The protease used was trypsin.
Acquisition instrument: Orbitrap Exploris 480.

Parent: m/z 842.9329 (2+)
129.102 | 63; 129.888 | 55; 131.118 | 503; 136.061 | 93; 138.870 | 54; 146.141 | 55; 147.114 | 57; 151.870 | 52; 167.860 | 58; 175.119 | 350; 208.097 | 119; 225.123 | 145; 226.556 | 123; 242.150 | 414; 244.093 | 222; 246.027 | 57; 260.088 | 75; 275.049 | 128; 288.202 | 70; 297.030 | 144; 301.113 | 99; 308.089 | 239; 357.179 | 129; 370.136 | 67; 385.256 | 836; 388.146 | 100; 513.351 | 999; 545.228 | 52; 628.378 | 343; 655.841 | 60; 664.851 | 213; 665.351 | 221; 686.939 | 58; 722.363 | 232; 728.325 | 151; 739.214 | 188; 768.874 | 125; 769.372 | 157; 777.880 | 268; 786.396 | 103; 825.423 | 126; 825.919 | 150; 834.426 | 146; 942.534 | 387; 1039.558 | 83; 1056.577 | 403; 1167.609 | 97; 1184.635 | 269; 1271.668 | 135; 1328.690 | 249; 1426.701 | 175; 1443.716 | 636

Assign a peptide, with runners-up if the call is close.
IQDGSQNTNVDKPLR
Estimated confidence: 0.99

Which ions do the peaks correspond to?
| m/z | ion |
|---|---|
| 175.119 | y1 |
| 225.123 | b2-NH3 |
| 242.150 | b2 |
| 244.093 | internal-QD |
| 260.088 | internal-DGS |
| 288.202 | y2 |
| 301.113 | internal-QDG |
| 357.179 | b3 |
| 385.256 | y3 |
| 388.146 | internal-QDGS |
| 513.351 | y4 |
| 628.378 | y5 |
| 655.841 | y12-H2O²⁺ |
| 664.851 | y12²⁺ |
| 665.351 | y12²⁺ isotope |
| 722.363 | y13²⁺ |
| 777.880 | y14-NH3²⁺ |
| 786.396 | y14²⁺ |
| 834.426 | p-NH3²⁺ |
| 942.534 | y8 |
| 1039.558 | y9-NH3 |
| 1056.577 | y9 |
| 1167.609 | y10-NH3 |
| 1184.635 | y10 |
| 1271.668 | y11 |
| 1328.690 | y12 |
| 1426.701 | y13-NH3 |
| 1443.716 | y13 |

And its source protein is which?
Far upstream element-binding protein 2 (KHSRP, Q92945, Homo sapiens), residues 270 to 284 (shared; other genes: 1).

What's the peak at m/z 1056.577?
The peak at m/z 1056.577 comes from y9, that is, the last 9 residues (NTNVDKPLR), charge 1+.

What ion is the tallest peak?
Peak m/z 513.351 -> y4: the last 4 residues (KPLR), charge 1+.